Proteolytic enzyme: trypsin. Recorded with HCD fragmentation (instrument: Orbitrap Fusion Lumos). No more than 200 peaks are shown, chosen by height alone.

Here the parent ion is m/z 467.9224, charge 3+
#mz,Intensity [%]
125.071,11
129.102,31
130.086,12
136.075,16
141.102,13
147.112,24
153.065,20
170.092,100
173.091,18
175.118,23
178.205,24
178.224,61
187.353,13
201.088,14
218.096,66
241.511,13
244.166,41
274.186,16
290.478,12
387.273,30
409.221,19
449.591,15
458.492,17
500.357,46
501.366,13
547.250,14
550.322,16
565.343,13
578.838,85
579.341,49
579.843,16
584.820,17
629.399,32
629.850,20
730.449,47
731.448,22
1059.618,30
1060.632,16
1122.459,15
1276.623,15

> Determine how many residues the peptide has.
It contains 11 residues.

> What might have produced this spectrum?
NMPSK[+114.0429]TELIVR
Certainty: very strong, 99%

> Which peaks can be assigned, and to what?
- y9^2, 578.838
- a2, 218.096
- y9^2 M+1, 579.341
- y6, 730.449
- y4, 500.357
- y5, 629.399
- y8, 1059.618
- y3, 387.273
- y1, 175.118
- y6 M+1, 731.448
- y2, 274.186
- y9^2 M+2, 579.843